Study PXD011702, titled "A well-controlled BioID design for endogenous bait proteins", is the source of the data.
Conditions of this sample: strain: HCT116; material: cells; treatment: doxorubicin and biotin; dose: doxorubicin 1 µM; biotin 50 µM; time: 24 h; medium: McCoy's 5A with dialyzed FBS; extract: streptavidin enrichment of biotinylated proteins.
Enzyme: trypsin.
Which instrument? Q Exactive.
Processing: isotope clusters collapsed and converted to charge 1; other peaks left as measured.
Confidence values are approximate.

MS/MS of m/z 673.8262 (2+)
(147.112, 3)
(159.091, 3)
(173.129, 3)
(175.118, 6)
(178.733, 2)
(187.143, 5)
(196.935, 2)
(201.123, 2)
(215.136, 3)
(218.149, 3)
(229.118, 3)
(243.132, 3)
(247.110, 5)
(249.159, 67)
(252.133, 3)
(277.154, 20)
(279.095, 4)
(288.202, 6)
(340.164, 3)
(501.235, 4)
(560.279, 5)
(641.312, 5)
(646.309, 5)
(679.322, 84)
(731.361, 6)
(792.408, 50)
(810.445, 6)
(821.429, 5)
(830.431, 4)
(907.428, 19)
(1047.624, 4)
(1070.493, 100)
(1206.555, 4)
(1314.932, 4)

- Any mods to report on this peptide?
  None to report.

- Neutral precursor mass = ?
  It comes to 1345.638 Da, via (m/z − 1.00728) × 2.

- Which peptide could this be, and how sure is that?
  1. YIYDIPEMFR, almost certain

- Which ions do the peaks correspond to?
  175.118 [y_1], 201.123 [internal-DI-28], 229.118 [internal-DI], 249.159 [a_2], 277.154 [b_2], 279.095 [internal-YD], 340.164 [y_5^2], 679.322 [y_5], 792.408 [y_6], 907.428 [y_7], 1070.493 [y_8]

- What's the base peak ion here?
  The peak at m/z 1070.493 is assigned to y_8, which represents the last 8 residues (YDIPEMFR), charge 1+.

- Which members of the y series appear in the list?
  y1, y5, y6, y7 and y8.